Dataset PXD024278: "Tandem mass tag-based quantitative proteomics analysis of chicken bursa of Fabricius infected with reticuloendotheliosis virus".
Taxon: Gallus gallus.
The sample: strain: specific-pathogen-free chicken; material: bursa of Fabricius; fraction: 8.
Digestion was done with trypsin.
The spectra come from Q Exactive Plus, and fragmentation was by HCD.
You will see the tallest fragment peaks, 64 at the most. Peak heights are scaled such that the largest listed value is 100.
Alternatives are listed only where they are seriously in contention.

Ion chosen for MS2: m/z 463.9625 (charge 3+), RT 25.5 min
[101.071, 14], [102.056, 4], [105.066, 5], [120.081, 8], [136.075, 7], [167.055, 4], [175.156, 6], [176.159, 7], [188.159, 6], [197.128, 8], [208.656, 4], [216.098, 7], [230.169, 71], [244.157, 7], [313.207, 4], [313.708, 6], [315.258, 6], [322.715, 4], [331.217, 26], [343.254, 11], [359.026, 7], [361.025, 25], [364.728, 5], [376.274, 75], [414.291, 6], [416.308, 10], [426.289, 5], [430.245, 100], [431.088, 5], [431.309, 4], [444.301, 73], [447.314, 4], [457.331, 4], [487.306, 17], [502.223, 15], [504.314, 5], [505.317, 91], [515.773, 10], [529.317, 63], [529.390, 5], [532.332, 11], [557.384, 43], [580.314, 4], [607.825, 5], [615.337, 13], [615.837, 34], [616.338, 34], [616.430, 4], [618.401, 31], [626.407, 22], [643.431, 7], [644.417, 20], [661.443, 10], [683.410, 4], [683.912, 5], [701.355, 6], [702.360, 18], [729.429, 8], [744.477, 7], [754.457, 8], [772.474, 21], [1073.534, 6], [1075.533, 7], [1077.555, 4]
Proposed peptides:
1. [+229.1629]-TILSQIEK[+229.1629], almost certain, 99%
Monoisotopic mass: 1388.8645 Da
Explained intensity: 53%
Bonds covered: 7 of 7
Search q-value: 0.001
Neutral mass: 1388.866 Da
Labelled peaks: 101.07 imm. Q | 102.06 imm. E | 216.10 SQ internal | 230.17 intact tag | 244.16 y2-18(2+) | 331.22 b1 | 364.73 y4-18(2+) | 376.27 y1 | 416.31 a2 | 426.29 b2-18 | 444.30 b2 | 487.31 y2-18 | 505.32 y2 | 529.39 a3 | 557.38 b3 | 618.40 y3 | 626.41 b4-18 | 644.42 b4 | 729.43 y4-17 | 744.48 a5 | 754.46 b5-18 | 772.47 b5